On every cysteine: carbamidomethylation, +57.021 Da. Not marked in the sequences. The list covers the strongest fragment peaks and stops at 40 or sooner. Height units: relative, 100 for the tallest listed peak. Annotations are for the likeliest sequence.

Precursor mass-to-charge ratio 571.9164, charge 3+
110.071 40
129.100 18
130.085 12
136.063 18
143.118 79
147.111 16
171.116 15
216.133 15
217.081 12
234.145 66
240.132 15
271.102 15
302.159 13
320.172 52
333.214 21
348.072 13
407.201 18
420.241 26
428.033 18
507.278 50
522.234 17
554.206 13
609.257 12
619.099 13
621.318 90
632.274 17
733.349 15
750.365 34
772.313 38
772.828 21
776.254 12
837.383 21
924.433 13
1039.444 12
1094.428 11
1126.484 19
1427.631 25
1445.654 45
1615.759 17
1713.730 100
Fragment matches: 110.071 -> imm. H; 129.100 -> y1-H2O; 130.085 -> y1-NH3; 143.118 -> a2; 147.111 -> y1; 171.116 -> b2; 216.133 -> y2-H2O; 217.081 -> int(SE); 234.145 -> y2; 240.132 -> b3-H3PO4; 302.159 -> y6-H2O²⁺; 333.214 -> y3; 420.241 -> y4; 507.278 -> y5; 621.318 -> y6; 632.274 -> y12²⁺; 733.349 -> y7-NH3; 750.365 -> y7; 772.313 -> y14²⁺; 837.383 -> y8; 924.433 -> y9; 1039.444 -> y10; 1126.484 -> y11; 1445.654 -> y14-H3PO4; 1713.730 -> parent
Proposed sequence: AVS[+79.9663]IHSDSSENSSVSK (99%)
Modifications: phosphorylation on S3; Calculated monoisotopic mass: 1712.7254 Da; Precursor error: +1.1 ppm; Explained intensity: 74%; Backbone bonds with an ion: 13 of 15

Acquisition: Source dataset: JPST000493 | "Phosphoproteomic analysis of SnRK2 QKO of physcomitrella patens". Conditions of this sample: organism: Physcomitrella patens. Proteolysis was carried out with trypsin. Which instrument? TripleTOF 5600.